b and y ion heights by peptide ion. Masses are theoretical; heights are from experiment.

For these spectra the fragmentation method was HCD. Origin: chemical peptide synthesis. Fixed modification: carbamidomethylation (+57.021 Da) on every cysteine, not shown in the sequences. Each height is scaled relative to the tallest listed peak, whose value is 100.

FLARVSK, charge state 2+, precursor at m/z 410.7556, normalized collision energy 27
147.113 7 y1
234.145 4 y2
261.160 12 b2
333.213 1 y3
337.221 10 y6^2
488.298 4 b4
489.314 5 y4
560.352 100 y5
587.366 4 b5
673.436 35 y6

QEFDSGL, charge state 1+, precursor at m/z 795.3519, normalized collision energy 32
132.102 17 y1
189.123 15 y2
258.108 100 b2
276.155 46 y3
405.177 37 b3
664.257 18 b6

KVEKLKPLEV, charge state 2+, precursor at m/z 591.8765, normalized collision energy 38
118.086 21 y1
228.171 25 b2
247.129 21 y2
357.213 38 b3
360.213 8 y3
412.274 4 b7^2
457.266 100 y4
468.816 8 b8^2
485.308 25 b4
533.337 12 b9^2
585.361 50 y5
598.392 58 b5
698.445 12 y6
726.487 33 b6
826.540 21 y7
936.624 12 b8
955.582 46 y8
1054.651 17 y9